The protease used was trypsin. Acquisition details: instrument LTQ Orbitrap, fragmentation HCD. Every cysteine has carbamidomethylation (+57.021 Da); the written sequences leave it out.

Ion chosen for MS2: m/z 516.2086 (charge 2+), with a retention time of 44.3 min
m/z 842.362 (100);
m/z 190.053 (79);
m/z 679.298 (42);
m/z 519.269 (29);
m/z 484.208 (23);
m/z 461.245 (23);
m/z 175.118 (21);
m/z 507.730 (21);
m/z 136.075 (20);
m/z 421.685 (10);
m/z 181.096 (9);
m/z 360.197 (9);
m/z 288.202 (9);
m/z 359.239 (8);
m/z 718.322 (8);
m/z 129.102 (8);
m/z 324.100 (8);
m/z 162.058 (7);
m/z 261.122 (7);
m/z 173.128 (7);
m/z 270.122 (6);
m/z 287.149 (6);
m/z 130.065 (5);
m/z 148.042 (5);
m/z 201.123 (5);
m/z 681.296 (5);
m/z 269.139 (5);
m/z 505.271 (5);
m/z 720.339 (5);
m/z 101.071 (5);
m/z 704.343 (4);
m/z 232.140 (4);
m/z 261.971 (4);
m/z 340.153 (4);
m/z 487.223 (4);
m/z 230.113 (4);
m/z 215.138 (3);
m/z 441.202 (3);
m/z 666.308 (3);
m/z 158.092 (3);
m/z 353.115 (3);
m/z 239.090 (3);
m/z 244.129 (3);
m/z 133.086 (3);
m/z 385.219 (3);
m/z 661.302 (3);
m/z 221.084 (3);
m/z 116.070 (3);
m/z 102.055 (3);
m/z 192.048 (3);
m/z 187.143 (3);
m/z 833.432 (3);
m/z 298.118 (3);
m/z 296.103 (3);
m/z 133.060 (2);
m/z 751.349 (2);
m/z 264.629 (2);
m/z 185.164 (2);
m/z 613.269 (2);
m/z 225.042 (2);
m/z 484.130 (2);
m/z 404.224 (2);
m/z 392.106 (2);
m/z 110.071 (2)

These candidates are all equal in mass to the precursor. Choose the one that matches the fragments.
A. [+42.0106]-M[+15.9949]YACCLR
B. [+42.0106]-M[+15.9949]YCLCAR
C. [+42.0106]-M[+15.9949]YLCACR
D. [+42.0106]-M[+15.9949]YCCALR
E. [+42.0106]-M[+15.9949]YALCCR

D

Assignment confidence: 99%
Peaks accounted for:
842.36: y6+
190.05: b1+
679.30: y5+
519.27: y4+
484.21: prec-CH4SO++
175.12: y1+
136.08: imm(Y)
421.69: y6++
288.20: y2+
359.24: y3+
324.10: internal YC
162.06: a1+
340.15: y5++
158.09: y1-NH3+
353.12: b2+
296.10: internal YC-CO
484.13: internal YCC
392.11: internal CCA